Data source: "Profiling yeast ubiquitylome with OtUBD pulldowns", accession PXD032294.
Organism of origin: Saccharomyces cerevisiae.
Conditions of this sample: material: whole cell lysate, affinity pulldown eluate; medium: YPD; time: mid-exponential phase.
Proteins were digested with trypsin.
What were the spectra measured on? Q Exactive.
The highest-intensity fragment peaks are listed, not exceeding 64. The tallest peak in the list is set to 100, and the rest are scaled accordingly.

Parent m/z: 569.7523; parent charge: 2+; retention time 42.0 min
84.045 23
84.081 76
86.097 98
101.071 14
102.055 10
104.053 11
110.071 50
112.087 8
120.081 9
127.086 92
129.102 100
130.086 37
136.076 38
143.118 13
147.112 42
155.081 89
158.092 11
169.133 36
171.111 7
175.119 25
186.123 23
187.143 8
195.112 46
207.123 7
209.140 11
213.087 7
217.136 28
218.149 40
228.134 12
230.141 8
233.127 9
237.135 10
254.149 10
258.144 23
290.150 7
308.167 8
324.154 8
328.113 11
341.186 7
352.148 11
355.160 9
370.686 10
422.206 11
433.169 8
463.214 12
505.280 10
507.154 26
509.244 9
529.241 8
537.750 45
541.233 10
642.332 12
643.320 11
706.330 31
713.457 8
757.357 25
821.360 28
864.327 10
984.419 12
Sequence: GPYDHFM(ox)QK (near certain)
PTMs: oxidation on M7; Elemental formula: C51H71N13O15S; Monoisotopic mass: 1137.4913 Da; Cleavages seen: 7 of 8; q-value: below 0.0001; Taxon: Saccharomyces cerevisiae; Neutral mass: 1137.490 Da; Residues the ladder does not order: H5-F6
Matched peaks: 147.11 y1, 422.21 y3, 706.33 y5, 821.36 y6, 984.42 y7, 541.23 y8^2, 155.08 b2, 433.17 b4, 864.33 b7, 129.10 y1-H2O, 130.09 y1-NH3, 258.14 y2-NH3, 642.33 y5-CH4SO, 757.36 y6-CH4SO, 509.24 y8-CH4SO^2, 127.09 a2, 290.15 a3, 537.75 precursor-CH4SO^2, 84.05 imm. Q-NH3, 84.08 imm. K-NH3, 101.07 imm. Q, 104.05 imm. M, 110.07 imm. H, 120.08 imm. F, 136.08 imm. Y